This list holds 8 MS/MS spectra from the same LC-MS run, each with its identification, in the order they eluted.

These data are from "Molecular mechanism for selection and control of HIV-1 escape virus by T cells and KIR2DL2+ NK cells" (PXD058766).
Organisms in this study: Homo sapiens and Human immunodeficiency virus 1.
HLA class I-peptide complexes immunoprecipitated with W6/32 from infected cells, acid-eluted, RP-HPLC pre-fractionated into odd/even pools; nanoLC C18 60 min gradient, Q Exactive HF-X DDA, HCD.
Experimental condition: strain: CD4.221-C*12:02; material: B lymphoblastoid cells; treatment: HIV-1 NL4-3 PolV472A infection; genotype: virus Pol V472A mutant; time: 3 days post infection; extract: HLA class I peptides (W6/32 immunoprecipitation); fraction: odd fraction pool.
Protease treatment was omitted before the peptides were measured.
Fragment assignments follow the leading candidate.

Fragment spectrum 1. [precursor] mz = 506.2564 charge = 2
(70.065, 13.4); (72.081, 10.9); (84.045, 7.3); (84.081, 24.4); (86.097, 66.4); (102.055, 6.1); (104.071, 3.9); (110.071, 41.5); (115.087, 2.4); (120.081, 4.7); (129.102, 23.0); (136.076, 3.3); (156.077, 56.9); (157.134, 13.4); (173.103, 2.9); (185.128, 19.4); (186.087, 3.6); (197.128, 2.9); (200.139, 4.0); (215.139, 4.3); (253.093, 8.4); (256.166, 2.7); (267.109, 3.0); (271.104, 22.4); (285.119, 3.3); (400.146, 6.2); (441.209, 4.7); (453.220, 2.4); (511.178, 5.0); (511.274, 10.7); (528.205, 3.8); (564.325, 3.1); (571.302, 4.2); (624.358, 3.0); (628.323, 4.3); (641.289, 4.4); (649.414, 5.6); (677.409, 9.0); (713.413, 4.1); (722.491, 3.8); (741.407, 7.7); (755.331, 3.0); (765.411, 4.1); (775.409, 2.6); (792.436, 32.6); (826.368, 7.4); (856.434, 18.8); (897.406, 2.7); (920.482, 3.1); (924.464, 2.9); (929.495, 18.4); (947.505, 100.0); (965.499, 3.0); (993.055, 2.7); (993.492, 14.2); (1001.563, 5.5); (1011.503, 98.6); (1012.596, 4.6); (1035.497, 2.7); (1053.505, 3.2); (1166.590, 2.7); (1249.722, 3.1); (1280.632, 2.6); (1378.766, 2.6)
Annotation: 70.065 immonium P | 86.097 immonium L/I | 110.071 immonium H | 156.077 y1 | 253.093 y2-H2O | 271.104 y2 | 441.209 y4 | 564.325 b6-CH4SO | 571.302 b5 | 628.323 b6 | 677.409 b7-CH4SO | 713.413 a7 | 741.407 b7 | 792.436 b8-CH4SO | 856.434 b8 | 1011.503 precursor
Candidates, best first:
* RM(ox)GPLGLDH (confidence 0.99)
Calculated mass: 1010.4967 Da | Measured neutral mass: 1010.498 Da
Probable second peptide in the scan: IAANIQDEH, charge 2, m/z 505.75; its peaks: 185.128 b2 | 256.166 b3 | 285.119 y2 | 400.146 y3 | 528.205 y4 | 641.289 y5 | 755.331 y6 | 826.368 y7 | 897.406 y8

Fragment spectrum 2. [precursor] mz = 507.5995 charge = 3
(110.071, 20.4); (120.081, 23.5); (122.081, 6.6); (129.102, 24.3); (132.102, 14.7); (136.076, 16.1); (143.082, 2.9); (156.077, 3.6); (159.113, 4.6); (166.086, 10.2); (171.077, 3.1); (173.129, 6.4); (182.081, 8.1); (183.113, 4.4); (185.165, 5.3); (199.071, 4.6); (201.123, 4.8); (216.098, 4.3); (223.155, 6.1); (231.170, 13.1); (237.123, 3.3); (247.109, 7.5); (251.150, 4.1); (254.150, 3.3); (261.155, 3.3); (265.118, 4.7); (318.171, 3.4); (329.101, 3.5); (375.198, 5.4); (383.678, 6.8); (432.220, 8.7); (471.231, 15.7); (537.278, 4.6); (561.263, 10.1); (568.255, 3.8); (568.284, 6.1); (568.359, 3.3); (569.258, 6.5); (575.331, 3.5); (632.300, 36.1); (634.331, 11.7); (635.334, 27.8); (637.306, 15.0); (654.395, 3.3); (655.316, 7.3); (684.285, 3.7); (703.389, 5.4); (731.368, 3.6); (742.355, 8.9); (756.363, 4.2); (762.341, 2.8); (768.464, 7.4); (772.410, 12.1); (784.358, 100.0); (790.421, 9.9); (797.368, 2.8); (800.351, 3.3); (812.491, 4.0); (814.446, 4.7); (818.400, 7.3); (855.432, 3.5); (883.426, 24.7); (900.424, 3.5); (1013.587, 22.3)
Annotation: 120.081 immonium F | 432.220 y4 | 561.263 y5 | 575.331 b5 | 632.300 y6 | 703.389 b6 | 731.368 y7 | 772.410 b7-H2O | 790.421 b7 | 818.400 y8
Candidates, best first:
* FARSLQSVAEERAG (confidence 0.90)
Calculated mass: 1519.7743 Da | Measured neutral mass: 1519.777 Da

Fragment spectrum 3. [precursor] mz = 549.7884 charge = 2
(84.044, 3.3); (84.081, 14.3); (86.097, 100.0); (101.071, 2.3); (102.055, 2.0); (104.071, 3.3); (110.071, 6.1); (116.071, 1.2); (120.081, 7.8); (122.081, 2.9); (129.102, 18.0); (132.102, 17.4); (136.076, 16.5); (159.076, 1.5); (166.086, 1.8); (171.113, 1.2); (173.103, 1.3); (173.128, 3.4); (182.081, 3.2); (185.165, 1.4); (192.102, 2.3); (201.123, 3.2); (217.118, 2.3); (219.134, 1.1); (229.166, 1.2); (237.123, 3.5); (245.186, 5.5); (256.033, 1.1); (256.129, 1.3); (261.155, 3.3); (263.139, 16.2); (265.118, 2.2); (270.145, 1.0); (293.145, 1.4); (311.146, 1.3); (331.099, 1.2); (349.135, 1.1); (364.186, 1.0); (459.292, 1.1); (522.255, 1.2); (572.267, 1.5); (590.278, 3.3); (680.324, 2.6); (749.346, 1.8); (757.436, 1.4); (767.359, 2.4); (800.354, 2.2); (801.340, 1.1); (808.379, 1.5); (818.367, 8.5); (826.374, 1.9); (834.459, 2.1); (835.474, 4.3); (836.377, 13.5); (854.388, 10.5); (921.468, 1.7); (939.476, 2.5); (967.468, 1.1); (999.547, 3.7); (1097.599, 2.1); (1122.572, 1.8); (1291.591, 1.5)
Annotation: 84.044 immonium E-H2O | 84.081 immonium K-NH3 | 86.097 immonium L/I | 102.055 immonium E | 132.102 y1 | 136.076 immonium Y | 159.076 internal SA | 173.128 internal SI-CO | 201.123 internal SI | 237.123 a2 | 245.186 y2 | 265.118 b2 | 522.255 b4 | 680.324 b6 | 749.346 b7-H2O | 767.359 b7 | 834.459 y8 | 836.377 b8-H2O | 854.388 b8 | 939.476 a9 | 967.468 b9
Candidates, best first:
* YTKESASSIL (confidence 0.99)
Calculated mass: 1097.5605 Da | Measured neutral mass: 1097.562 Da

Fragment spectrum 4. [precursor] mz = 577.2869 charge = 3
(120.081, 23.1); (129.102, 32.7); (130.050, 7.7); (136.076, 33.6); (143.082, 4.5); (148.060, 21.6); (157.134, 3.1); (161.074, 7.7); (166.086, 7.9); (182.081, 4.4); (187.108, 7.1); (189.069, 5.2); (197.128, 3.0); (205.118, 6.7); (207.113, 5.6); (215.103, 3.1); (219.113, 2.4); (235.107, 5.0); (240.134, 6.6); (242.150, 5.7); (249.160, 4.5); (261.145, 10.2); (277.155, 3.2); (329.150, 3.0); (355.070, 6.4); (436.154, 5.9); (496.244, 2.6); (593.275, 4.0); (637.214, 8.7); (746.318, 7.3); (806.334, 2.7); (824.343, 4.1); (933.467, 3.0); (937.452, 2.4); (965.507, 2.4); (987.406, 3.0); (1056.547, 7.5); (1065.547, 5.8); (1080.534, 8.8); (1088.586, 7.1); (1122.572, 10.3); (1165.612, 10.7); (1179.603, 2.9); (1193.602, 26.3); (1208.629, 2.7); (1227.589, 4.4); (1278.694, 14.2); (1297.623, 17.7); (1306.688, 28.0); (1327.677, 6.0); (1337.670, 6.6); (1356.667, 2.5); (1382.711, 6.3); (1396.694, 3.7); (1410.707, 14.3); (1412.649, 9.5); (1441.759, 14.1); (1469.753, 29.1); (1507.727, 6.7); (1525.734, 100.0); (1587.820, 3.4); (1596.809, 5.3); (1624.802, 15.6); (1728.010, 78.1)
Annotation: 120.081 immonium F | 161.074 a2 | 187.108 y2-H2O | 189.069 b2 | 205.118 y2 | 496.244 y9-H2O 2+ | 593.275 b5 | 1297.623 b11 | 1382.711 a12 | 1410.707 b12 | 1507.727 b13-H2O | 1525.734 b13 | 1596.809 a14 | 1624.802 b14
Candidates, best first:
* GMEKFKDKDFALDVS (confidence 0.90)
Calculated mass: 1728.8393 Da | Measured neutral mass: 1728.839 Da

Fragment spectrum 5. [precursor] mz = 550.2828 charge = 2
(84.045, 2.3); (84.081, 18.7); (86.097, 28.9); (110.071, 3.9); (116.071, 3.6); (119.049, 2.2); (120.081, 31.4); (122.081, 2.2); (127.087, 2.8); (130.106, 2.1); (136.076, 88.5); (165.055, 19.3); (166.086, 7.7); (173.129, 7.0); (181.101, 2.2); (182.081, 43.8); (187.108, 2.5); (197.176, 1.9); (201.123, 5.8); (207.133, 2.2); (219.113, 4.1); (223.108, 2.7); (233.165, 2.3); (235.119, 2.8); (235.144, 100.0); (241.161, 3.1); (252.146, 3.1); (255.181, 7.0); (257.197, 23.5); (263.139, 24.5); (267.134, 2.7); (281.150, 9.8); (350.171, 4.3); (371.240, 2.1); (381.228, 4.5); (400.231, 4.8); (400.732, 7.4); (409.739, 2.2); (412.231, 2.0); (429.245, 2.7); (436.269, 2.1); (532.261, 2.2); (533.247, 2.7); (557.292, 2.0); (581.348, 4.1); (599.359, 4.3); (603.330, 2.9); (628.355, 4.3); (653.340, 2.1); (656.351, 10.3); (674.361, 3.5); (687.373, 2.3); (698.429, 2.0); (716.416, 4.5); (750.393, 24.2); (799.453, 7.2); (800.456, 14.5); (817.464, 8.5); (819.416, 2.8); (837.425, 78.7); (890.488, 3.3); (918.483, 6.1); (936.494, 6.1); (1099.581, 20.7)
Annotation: 120.081 immonium F | 136.076 immonium Y | 182.081 y1 | 187.108 internal VS | 235.144 a2 | 263.139 b2 | 350.171 b3 | 412.231 internal SPRA | 603.330 b5 | 653.340 y5 | 656.351 b6-H2O | 674.361 b6 | 750.393 y6 | 819.416 y7-H2O | 837.425 y7 | 890.488 a8 | 918.483 b8 | 936.494 y8
Candidates, best first:
* YVSPRAPFY (confidence 0.99)
Calculated mass: 1098.5498 Da | Measured neutral mass: 1098.551 Da

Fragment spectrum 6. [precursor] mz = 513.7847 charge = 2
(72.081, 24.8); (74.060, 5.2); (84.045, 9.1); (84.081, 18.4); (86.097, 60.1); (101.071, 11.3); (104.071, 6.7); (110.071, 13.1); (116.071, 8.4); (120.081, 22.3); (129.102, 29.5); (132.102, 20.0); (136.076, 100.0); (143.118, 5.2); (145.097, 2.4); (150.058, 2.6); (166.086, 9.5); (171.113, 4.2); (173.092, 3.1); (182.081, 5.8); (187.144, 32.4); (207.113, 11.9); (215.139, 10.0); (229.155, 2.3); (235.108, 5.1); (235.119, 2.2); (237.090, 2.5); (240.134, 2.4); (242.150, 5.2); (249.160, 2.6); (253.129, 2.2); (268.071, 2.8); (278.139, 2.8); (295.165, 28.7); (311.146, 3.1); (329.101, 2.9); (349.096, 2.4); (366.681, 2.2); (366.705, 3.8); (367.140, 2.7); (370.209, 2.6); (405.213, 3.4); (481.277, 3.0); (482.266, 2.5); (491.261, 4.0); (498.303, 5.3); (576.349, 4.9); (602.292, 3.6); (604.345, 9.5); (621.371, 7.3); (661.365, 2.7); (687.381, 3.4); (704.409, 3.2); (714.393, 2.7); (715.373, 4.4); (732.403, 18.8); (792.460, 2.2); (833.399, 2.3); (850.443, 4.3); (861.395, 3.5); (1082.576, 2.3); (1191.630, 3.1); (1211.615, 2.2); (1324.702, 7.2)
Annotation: 84.045 immonium Q-NH3 | 84.081 immonium K-NH3 | 86.097 immonium L/I | 101.071 immonium Q | 132.102 y1 | 136.076 immonium Y | 207.113 a2 | 235.108 b2 | 242.150 internal LQ | 295.165 y2 | 366.705 b7 2+ | 370.209 internal GALQ | 405.213 y3-H2O | 491.261 b5 | 576.349 a6 | 604.345 b6 | 704.409 a7 | 714.393 b7-H2O | 715.373 b7-NH3 | 732.403 b7 | 792.460 y7
Candidates, best first:
* YAKGALQYL (confidence 0.99)
Calculated mass: 1025.5546 Da | Measured neutral mass: 1025.555 Da

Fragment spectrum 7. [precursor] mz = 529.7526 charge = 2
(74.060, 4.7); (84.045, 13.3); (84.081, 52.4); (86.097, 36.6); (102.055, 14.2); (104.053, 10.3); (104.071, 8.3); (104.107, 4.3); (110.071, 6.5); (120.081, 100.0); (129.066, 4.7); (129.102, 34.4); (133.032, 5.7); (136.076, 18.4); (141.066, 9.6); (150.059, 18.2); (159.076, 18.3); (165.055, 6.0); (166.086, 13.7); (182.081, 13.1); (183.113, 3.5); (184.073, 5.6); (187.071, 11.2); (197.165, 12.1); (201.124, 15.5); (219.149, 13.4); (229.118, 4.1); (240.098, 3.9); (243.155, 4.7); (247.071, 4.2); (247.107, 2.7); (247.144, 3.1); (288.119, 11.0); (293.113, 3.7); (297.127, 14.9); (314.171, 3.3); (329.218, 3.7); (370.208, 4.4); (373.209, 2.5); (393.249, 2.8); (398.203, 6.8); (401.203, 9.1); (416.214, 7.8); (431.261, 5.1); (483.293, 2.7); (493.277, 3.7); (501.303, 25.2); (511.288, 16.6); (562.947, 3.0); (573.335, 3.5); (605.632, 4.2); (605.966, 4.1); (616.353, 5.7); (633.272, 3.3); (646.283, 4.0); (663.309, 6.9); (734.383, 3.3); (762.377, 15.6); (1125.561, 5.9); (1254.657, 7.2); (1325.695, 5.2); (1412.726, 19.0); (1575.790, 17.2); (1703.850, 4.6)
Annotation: 84.045 immonium E-H2O | 84.081 immonium K-NH3 | 102.055 immonium E | 104.053 immonium M | 120.081 immonium F | 150.059 y1 | 297.127 y2 | 646.283 b6-NH3 | 663.309 b6 | 734.383 a7 | 762.377 b7
Candidates, best first:
* KSFEGNVFM (confidence 0.90)
Calculated mass: 1057.4903 Da | Measured neutral mass: 1057.491 Da

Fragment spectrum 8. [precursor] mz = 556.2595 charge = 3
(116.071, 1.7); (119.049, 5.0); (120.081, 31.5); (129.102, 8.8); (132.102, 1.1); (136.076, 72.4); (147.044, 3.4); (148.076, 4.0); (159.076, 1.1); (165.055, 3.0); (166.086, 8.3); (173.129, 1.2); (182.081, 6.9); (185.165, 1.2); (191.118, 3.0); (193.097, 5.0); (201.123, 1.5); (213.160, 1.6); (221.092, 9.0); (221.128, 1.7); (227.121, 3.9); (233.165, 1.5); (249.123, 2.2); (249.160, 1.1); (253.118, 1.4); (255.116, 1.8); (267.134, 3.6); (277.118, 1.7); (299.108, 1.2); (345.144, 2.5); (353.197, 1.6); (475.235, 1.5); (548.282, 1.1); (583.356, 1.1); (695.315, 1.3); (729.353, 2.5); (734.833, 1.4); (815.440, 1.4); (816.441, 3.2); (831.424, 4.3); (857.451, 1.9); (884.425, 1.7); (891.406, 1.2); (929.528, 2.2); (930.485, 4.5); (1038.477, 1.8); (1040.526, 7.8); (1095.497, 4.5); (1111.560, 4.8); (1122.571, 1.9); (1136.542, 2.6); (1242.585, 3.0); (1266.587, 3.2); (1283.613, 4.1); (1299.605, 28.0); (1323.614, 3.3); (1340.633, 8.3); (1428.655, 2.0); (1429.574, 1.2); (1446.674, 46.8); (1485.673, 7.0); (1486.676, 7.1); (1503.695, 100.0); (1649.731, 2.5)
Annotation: 120.081 immonium F | 136.076 immonium Y | 182.081 y1 | 193.097 a2 | 221.092 b2 | 734.833 b13-NH3 2+ | 884.425 y7 | 1040.526 y8 | 1242.585 y10 | 1299.605 y11 | 1428.655 y12-H2O | 1446.674 y12 | 1485.673 b13 | 1486.676 y13-NH3 | 1503.695 y13
Candidates, best first:
* YGFGSDRFGRDLNY (confidence 0.99)
Calculated mass: 1665.7536 Da | Measured neutral mass: 1665.757 Da